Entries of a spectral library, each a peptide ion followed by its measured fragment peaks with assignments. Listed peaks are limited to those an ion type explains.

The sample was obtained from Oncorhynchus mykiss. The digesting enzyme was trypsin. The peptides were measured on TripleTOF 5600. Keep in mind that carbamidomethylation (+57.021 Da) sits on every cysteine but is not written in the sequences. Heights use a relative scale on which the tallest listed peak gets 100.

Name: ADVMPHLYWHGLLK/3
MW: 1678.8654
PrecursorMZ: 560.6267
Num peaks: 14
207.122 9 PH-28 internal
235.116 68 PH internal
284.187 13 y5(2+)
286.136 27 b3
567.368 18 y5
632.342 100 y10(2+)
697.877 54 y11(2+)
747.402 45 y12(2+)
753.430 37 y6
916.518 58 y7
1029.585 86 y8
1166.638 41 y9
1263.701 36 y10
1608.817 32 y13
Probability correct: 0.99

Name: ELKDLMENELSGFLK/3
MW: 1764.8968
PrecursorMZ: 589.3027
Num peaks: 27
201.122 4 LS internal
215.139 10 a2
260.202 9 y2
292.129 15 SGF internal
353.219 6 b3-18
405.213 7 LSGF internal
407.263 8 y3
464.287 21 y4
468.252 21 b4-18
488.254 9 KDLM internal
551.320 100 y5
581.334 56 b5-18
583.630 8 parent-17(3+)
599.343 15 b5
664.397 63 y6
712.366 25 b6-18
793.445 21 y7
841.398 21 b7-18
859.426 12 b7
890.458 6 y8-17
907.482 33 y8
955.464 10 b8-18
973.463 6 b8
1018.516 13 y9-18
1084.510 12 b9-18
1085.460 3 b9-17
1523.768 10 y13
Probability correct: 0.99

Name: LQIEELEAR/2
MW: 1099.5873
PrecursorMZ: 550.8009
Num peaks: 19
214.158 2 a2
225.122 9 b2-17
242.150 25 b2
246.155 9 y2
354.165 3 IEE-18 internal
355.228 2 b3
372.178 4 IEE internal
375.201 3 y3
485.263 4 IEEL internal
488.282 11 y4
542.295 2 parent-17(2+)
617.327 12 y5
728.347 4 y6-18
746.369 39 y6
841.449 4 y7-18
859.450 100 y7
969.487 2 y8-18
970.496 11 y8-17
987.518 4 y8
Probability correct: 0.99